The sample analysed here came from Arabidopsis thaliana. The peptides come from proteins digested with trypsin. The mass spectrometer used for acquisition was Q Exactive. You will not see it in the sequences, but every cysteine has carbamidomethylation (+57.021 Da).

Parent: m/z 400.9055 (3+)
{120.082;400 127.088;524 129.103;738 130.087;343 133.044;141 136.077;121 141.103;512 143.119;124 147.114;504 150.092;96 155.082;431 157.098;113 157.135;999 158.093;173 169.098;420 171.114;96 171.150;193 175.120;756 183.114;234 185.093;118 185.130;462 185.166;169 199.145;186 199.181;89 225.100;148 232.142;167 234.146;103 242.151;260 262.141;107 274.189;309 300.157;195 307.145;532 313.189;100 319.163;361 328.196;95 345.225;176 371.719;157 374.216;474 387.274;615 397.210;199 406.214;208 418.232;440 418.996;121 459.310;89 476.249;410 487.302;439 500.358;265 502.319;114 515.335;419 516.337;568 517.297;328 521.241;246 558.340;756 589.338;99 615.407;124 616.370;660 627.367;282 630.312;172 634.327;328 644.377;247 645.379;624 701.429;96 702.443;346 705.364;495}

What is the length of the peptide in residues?
The peptide is 11 residues long.

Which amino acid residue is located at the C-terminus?
R (arginine).

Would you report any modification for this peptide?
Modifications to report: none.

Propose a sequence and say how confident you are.
KVAESDALIVR 99%

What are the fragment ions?
b3-H2O++: 141.103
y1-NH3: 158.093
y1: 175.120
y2: 274.189
b6-NH3++: 307.145
y3: 387.274
y4: 500.358
b6: 630.312

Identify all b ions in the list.
b6.

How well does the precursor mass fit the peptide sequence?
Theoretical m/z 400.9031; mass error +6.1 ppm.

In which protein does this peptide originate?
D-3-phosphoglycerate dehydrogenase 2, chloroplastic (PGDH2, O04130), residues 119 to 129.